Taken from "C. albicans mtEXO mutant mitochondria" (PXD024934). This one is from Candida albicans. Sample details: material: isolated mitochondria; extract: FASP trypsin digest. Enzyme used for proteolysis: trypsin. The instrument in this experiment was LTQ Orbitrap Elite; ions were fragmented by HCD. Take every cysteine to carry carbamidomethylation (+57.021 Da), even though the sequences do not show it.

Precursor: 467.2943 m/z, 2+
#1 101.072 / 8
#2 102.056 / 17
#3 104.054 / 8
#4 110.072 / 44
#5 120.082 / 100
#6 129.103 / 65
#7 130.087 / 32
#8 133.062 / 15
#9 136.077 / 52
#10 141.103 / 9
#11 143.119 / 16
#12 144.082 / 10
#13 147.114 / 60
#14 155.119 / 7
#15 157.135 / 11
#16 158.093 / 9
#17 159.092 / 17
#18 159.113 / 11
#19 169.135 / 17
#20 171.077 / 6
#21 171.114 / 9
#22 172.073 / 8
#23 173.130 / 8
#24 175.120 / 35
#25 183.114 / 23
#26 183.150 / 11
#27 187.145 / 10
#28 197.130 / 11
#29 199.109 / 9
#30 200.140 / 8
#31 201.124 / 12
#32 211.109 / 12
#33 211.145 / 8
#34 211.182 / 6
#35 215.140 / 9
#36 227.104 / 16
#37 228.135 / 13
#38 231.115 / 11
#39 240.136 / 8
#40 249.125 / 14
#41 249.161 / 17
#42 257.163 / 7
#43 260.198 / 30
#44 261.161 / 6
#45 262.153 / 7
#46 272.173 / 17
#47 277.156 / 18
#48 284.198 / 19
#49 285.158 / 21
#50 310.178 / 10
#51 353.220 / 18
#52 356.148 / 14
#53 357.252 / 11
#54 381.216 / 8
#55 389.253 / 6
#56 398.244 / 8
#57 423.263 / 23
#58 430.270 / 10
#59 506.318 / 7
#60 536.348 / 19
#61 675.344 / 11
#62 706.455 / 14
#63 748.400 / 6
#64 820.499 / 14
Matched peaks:
147.114,y(1)
260.198,y(2)
423.263,y(3)
536.348,y(4)
706.455,y(6)
820.499,y(7)
228.135,b(2)
285.158,b(3)
398.244,b(4)
129.103,y(1)-H2O
130.087,y(1)-NH3
211.109,b(2)-NH3
381.216,b(4)-NH3
200.140,a(2)
257.163,a(3)
284.198,internal GII
136.077,imm. Y
Potential peptides:
- LNGIIYIK [confident]
Mods: none
Share of listed intensity explained: 38%
Backbone bonds with an ion: 7 of 7
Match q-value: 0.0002
Protein: Slp2p (SLP2, A0A1D8PIA6)
Taxon: Candida albicans